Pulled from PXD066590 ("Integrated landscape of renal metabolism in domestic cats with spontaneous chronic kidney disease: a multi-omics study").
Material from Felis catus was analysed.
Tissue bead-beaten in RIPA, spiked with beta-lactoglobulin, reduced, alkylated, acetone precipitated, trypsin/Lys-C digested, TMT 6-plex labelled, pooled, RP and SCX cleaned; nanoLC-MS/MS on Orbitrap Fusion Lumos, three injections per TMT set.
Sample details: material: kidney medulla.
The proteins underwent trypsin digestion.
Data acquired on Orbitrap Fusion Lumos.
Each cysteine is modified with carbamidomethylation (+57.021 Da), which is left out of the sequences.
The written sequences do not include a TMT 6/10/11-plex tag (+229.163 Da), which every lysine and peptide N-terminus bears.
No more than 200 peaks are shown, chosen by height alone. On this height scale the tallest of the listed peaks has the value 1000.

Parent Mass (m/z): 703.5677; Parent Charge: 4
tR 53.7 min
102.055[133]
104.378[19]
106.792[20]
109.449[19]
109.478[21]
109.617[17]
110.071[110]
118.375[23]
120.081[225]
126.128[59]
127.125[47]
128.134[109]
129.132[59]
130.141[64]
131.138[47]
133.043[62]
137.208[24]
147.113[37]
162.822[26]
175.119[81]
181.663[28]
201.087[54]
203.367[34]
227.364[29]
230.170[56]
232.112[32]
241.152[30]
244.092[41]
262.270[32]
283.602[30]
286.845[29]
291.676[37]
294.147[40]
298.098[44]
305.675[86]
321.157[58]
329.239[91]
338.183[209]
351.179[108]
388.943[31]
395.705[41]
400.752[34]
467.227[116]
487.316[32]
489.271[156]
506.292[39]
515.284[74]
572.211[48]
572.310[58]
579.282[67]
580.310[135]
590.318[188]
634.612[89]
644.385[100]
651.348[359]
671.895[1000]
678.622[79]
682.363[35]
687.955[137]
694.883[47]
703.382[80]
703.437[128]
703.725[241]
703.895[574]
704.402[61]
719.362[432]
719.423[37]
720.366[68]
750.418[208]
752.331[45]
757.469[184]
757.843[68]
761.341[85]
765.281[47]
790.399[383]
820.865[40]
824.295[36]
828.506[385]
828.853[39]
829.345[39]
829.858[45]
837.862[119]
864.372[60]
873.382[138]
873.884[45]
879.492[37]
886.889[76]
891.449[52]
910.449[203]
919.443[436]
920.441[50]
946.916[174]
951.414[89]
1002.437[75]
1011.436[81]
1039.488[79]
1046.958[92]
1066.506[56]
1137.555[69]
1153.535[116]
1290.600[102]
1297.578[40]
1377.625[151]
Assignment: VCTEAEFACHSHNECVALEYR
Est. probability: 99%
Could also be: none
Error: +0.1 ppm; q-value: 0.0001; Source protein: Heparan sulfate proteoglycan 2 (HSPG2, A0ABI8AJX6); Organism: Felis catus; Order not fixed by the main ion series: none
Fragment matches: 102.055 = immonium E, 110.071 = immonium H, 120.081 = immonium F, 126.128 = reporter ion, 127.125 = reporter ion, 128.134 = reporter ion, 129.132 = reporter ion, 130.141 = reporter ion, 131.138 = reporter ion, 133.043 = immonium C(cam), 175.119 = y1, 201.087 = int EA, 230.170 = whole tag, 244.092 = int NE, 298.098 = int CH, 321.157 = y2-NH3, 329.239 = b1, 338.183 = y2, 467.227 = y3, 489.271 = b2, 572.310 = b3-H2O, 580.310 = y4, 590.318 = b3, 634.612 = b14 3+, 651.348 = y5, 687.955 = b15 3+, 719.362 = b4, 720.366 = b4 isotope, 750.418 = y6, 752.331 = b11-H2O 2+, 757.843 = y12 2+, 761.341 = b11 2+, 790.399 = b5, 820.865 = b12-H2O 2+, 828.853 = y13-H2O 2+, 829.345 = y13-NH3 2+, 837.862 = y13 2+, 864.372 = y14-H2O 2+, 873.382 = y14 2+, 873.884 = y14 2+ isotope, 886.889 = b13 2+, 891.449 = a6, 910.449 = y7, 919.443 = b6, 920.441 = b6 isotope, 946.916 = y15 2+, 951.414 = b14 2+, 1002.437 = y16-H2O 2+, 1011.436 = y16 2+, 1039.488 = y8, 1046.958 = y17 2+, 1066.506 = b7, 1137.555 = b8, 1153.535 = y9, 1290.600 = y10, 1297.578 = b9, 1377.625 = y11